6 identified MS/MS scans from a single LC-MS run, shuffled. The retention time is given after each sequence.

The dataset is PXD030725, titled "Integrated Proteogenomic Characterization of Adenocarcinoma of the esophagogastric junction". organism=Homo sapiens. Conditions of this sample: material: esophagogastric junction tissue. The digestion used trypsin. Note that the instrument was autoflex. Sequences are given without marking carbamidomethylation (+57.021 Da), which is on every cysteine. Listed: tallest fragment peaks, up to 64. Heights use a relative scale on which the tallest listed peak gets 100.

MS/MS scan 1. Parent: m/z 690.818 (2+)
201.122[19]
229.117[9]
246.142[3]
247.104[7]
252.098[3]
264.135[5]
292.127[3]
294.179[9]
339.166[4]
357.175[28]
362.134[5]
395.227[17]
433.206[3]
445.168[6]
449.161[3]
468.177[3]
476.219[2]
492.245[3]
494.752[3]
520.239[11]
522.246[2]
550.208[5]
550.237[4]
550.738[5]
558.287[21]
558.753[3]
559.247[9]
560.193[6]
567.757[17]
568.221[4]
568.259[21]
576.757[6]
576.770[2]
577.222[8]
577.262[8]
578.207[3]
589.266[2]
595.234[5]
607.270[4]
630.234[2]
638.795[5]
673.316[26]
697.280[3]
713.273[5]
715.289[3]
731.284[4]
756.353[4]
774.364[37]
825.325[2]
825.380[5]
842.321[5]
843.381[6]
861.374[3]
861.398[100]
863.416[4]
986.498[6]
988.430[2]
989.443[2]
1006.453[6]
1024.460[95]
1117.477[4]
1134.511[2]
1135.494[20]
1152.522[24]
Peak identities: a2 = 201.122 | b2 = 229.117 | internal QY-CO = 264.135 | internal QY = 292.127 | y2 = 294.179 | b3-H2O = 339.166 | b3 = 357.175 | y3 = 395.227 | a4 = 492.245 | b4 = 520.239 | y4 = 558.287 | y9-H2O 2+ = 567.757 | y9-H2O 2+ iso1 = 568.259 | y9 2+ = 576.770 | b5-H2O = 589.266 | b5 = 607.270 | y5 = 673.316 | y6-H2O = 756.353 | y6 = 774.364 | y7-H2O = 843.381 | y7 = 861.398 | y8-H2O = 1006.453 | y8 = 1024.460 | y9-H2O = 1134.511 | y9-NH3 = 1135.494 | y9 = 1152.522
Peptide call: DLQYSTDYTFK
Probability correct: 0.99
Could also be: nothing close
tR = 43.4 min

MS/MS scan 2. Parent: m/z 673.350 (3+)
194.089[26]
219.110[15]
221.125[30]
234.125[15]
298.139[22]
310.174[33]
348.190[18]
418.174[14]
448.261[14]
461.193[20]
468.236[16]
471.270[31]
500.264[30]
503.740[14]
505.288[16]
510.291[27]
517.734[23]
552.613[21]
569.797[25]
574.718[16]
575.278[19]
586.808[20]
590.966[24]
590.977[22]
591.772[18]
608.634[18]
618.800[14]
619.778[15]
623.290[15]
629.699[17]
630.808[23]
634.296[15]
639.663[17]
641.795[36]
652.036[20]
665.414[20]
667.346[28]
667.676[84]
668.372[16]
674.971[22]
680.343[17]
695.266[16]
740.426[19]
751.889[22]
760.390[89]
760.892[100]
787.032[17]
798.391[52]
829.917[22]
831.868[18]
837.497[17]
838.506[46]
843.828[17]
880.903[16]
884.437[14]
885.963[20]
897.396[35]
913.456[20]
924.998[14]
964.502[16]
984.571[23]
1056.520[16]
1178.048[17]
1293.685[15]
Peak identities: a2 = 221.125 | y2 = 310.174 | y4 = 510.291 | b9 2+ = 517.734 | y16 3+ = 639.663 | b11 2+ = 641.795 | parent-H2O 3+ = 667.346 | parent-NH3 3+ = 667.676 | y13-NH3 2+ = 751.889 | y13 2+ = 760.390 | y13 2+ iso1 = 760.892 | b14 2+ = 798.391 | y7 = 837.497 | b8 = 897.396 | y8 = 984.571 | y11 = 1293.685
Peptide call: TFLHPEGDHFTLISIYK
Probability correct: 0.99
Could also be: nothing close
tR = 61.1 min

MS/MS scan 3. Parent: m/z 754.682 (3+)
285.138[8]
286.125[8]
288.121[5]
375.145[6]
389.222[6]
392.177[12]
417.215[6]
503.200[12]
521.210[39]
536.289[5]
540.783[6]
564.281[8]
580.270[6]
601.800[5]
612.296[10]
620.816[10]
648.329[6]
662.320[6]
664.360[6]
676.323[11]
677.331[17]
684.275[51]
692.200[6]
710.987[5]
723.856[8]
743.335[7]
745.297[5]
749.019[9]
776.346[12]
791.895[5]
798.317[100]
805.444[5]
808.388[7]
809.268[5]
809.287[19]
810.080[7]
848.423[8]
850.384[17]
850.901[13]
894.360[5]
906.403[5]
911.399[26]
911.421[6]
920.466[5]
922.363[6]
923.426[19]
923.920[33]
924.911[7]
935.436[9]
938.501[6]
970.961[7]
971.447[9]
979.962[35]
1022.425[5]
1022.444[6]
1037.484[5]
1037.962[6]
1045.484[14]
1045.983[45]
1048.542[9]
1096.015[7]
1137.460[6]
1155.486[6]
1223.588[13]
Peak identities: b3-H2O = 286.125 | y3-NH3 = 375.145 | a4 = 389.222 | y3 = 392.177 | b4 = 417.215 | y4-H2O = 503.200 | y4 = 521.210 | a5 = 536.289 | b5 = 564.281 | b10 2+ = 612.296 | b11 2+ = 676.323 | y5 = 684.275 | b12-H2O 2+ = 723.856 | parent-NH3 3+ = 749.019 | y12 2+ = 776.346 | y6 = 798.317 | b7 = 848.423 | y7-NH3 = 894.360 | y7 = 911.399 | y14 2+ = 923.426 | y14 2+ iso1 = 923.920 | y15-H2O 2+ = 970.961 | y15-NH3 2+ = 971.447 | y15 2+ = 979.962 | y8-NH3 = 1022.444 | y16 2+ = 1045.484 | y17 2+ = 1096.015 | y9-NH3 = 1137.460 | b10 = 1223.588
Peptide call: ATMLFFHFLDQLNYECGR
Probability correct: 0.99
Could also be: nothing close
tR = 82.6 min

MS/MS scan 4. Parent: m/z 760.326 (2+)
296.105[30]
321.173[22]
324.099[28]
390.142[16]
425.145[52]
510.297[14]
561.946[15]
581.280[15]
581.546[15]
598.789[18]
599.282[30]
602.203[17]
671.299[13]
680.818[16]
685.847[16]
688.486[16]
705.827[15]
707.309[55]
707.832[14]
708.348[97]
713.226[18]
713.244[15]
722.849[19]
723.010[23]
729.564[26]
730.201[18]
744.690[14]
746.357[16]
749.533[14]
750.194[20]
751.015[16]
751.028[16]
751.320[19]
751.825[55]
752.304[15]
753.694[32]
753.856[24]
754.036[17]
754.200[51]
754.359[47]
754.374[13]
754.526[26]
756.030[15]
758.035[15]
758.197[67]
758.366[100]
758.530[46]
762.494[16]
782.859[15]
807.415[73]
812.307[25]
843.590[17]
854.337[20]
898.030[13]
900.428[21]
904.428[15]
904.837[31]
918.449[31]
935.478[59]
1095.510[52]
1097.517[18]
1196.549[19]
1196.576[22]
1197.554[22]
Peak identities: a2 = 296.105 | y3 = 321.173 | b2 = 324.099 | internal TCQ = 390.142 | b3 = 425.145 | y11 2+ = 598.789 | y12-H2O 2+ = 671.299 | y7 = 708.348 | b5 = 713.244 | parent-H2O 2+ = 751.320 | parent-NH3 2+ = 751.825 | y8 = 807.415 | b6 = 812.307 | y9-NH3 = 918.449 | y9 = 935.478 | y10 = 1095.510 | y11 = 1196.549 | y11 iso1 = 1197.554
Peptide call: CYTCQVSNSVSSK
Probability correct: 0.99
Could also be: nothing close
tR = 14.1 min

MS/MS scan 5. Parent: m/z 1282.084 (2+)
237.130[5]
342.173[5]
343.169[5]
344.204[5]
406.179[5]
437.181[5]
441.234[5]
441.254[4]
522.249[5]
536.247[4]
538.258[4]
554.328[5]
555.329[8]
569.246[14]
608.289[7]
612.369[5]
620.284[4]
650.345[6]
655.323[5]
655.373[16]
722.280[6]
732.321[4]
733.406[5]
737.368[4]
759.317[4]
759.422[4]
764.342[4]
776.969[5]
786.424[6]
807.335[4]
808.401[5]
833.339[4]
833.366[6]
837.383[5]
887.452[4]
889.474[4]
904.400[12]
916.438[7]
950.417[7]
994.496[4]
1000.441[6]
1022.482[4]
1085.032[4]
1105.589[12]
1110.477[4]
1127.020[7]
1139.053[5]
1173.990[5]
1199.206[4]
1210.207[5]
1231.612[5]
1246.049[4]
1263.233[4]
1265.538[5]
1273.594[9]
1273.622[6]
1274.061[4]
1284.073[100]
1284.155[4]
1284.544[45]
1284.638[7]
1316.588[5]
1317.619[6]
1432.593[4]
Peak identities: b3 = 342.173 | y3 = 406.179 | b4 = 441.254 | b5 = 554.328 | y4 = 569.246 | b6 = 655.373 | y5 = 732.321 | b7 = 786.424 | y6 = 833.366 | b8 = 887.452 | y7 = 904.400 | parent-NH3 2+ = 1273.594 | y11 = 1316.588
Peptide call: NQVVLTMTNMDPVDTATYYCAR
Probability correct: 0.99
Could also be: nothing close
tR = 67.9 min

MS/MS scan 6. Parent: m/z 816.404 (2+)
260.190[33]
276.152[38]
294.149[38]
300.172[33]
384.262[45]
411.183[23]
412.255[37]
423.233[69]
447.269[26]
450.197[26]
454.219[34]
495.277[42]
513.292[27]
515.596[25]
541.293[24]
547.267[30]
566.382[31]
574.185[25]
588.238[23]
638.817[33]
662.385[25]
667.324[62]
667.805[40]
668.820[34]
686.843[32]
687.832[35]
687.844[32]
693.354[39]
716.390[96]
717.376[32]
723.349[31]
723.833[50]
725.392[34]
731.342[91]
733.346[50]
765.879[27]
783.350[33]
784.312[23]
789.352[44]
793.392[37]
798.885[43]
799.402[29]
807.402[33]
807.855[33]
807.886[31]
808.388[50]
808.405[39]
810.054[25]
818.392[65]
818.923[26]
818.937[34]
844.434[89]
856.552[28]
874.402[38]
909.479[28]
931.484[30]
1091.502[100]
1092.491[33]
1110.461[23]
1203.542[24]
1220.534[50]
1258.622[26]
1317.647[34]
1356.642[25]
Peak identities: a4 = 384.262 | b4 = 412.255 | y3 = 423.233 | b5 = 541.293 | y11 2+ = 667.324 | y6 = 716.390 | y12 2+ = 731.342 | parent-H2O 2+ = 807.402 | parent-NH3 2+ = 807.886 | parent-NH3 2+ iso1 = 808.388 | y7 = 844.434 | y8 = 931.484 | y9 = 1091.502 | b10-H2O = 1092.491 | y10-NH3 = 1203.542 | y10 = 1220.534 | b12 = 1356.642
Peptide call: GIQIECSQGHVFTR
Probability correct: 0.99
Could also be: nothing close
tR = 30.6 min